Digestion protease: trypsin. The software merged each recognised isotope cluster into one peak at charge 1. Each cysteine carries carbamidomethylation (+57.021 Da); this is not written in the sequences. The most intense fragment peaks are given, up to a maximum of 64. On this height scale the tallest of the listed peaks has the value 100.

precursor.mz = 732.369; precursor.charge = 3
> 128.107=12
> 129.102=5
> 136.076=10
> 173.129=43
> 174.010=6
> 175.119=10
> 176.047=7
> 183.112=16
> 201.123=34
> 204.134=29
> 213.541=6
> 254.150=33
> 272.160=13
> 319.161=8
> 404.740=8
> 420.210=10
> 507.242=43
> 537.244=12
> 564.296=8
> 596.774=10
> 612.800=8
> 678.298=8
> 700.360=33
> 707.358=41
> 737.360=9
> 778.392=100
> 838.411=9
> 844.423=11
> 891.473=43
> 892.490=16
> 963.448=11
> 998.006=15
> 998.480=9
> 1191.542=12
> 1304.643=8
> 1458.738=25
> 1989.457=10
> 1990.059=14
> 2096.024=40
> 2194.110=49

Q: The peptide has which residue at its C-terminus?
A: K (lysine).

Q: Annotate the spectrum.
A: 204.134 is y2, 319.161 is y3, 420.210 is y4, 507.242 is y5, 707.358 is y7, 778.392 is y8, 891.473 is y9, 1458.738 is y14, 998.006 is y19(2+), 2096.024 is y20, 201.123 is b2, 272.160 is b3, 737.360 is b7, 963.448 is b9, 1191.542 is b11, 1304.643 is b12, 129.102 is y1-H2O, 183.112 is b2-H2O, 254.150 is b3-H2O, 700.360 is b13-H2O(2+), 173.129 is a2

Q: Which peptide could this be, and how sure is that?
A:
#1 VTAVDNHPENNLIASISTDGK	0.99

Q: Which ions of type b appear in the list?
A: b2, b3, b7, b9, b11 and b12.

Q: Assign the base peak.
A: The ion observed at m/z 778.392 is y8. It represents the last 8 residues (ASISTDGK), charge 1+.